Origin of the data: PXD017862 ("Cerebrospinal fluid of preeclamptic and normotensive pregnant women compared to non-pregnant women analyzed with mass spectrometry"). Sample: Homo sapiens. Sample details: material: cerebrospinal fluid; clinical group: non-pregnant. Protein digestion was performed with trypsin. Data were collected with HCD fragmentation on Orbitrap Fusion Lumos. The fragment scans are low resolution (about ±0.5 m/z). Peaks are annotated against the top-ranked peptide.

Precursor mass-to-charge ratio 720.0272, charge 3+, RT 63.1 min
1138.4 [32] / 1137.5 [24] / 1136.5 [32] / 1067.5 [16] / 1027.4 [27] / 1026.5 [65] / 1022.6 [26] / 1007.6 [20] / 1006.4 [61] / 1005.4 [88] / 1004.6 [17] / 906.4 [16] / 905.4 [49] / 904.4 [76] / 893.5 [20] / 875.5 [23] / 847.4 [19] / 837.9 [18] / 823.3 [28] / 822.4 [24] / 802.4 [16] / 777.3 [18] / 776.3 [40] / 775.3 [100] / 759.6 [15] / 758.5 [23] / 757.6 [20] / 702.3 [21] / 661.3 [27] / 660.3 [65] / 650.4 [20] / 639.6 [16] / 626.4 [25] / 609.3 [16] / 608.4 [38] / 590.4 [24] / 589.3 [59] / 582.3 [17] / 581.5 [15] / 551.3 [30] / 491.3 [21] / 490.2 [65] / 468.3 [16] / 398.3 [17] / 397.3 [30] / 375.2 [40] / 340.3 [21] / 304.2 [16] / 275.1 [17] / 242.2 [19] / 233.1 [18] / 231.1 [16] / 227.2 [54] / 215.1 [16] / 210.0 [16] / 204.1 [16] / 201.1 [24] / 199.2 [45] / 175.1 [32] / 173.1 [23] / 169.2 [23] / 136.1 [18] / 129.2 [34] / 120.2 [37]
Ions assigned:
mz,ion
775.3,y7
1005.4,y9
904.4,y8
490.2,y4
660.3,y6
1006.4,y9 13C
589.3,y5
227.2,b2
905.4,y8 13C
199.2,a2
375.2,y3
776.3,y7 13C
608.4,b6-H2O
175.1,y1
1136.5,y10
661.3,y6 13C
1022.6,b10
626.4,b6
1137.5,y10 13C
822.4,b8
590.4,y5 13C
875.5,b9-H2O
340.3,b3
491.3,y4 13C
893.5,b9
1004.6,b10-H2O
304.2,y2
468.3,b4
Suggested sequence: ILLQGTPVAQ[Deamidated]MTEDAVDAER [90%]
Elemental formula: C91H152N24O34S
Monoisotopic mass: 2157.0623 Da
Precursor error: -1.2 ppm
Intensity explained: 59%
Bond coverage: 16 of 19
Source protein: Complement C3 (C3, P01024)
Residues: 980-999
Species: Homo sapiens
Precursor neutral mass: 2157.060 Da